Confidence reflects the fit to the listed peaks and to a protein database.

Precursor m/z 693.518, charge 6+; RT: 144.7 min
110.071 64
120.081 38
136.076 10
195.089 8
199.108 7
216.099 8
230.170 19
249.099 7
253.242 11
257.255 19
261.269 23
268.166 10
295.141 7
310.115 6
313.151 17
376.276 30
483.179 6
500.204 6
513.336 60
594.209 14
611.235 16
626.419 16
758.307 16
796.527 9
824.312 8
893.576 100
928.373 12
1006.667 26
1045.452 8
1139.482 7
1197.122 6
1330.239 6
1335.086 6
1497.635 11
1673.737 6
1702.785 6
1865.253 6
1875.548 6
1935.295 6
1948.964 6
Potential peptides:
1. QHGC(cam)QFTSVVPTNVYGPHDNFNLEDGHVLPGLIHK(tmt) - 0.90
Mods: carbamidomethylation on C4 and a TMT 6/10/11-plex tag on K35 | Theoretical neutral mass: 4155.0588 Da | Intensity explained: 79% | Bonds covered: 10 of 34 | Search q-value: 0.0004 | Taxon: Mytilus galloprovincialis | Precursor neutral mass: 4155.064 Da | Residues the ladder does not order: Q1-C4, T7-V9, V10-V28, G31-L32
Explained peaks: imm(H) (110.071); imm(F) (120.081); imm(Y) (136.076); internal-HG (195.089); internal-PT (199.108); internal-TN (216.099); intact tag (230.170); b2-NH3 (249.099); internal-LPG (268.166); internal-PTN-H2O (295.141); internal-DGH (310.115); internal-PTN (313.151); y1 (376.276); b4 (483.179); y2 (513.336); b5-NH3 (594.209); b5 (611.235); y3 (626.419); b6 (758.307); y5 (796.527); y6 (893.576); b8-H2O (928.373); y7 (1006.667); b9 (1045.452)

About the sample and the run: Organism: Mytilus galloprovincialis. Recorded for this sample: run type: fraction series; material: gills; mixed conditions: control, solvent control (acetone) and TDCPP 10 µg/L at 7 and 28 days; extract: high pH reversed-phase peptide fraction; fraction: fraction 6. Proteolytic enzyme: trypsin. The experiment used LTQ Orbitrap Elite as its mass spectrometer.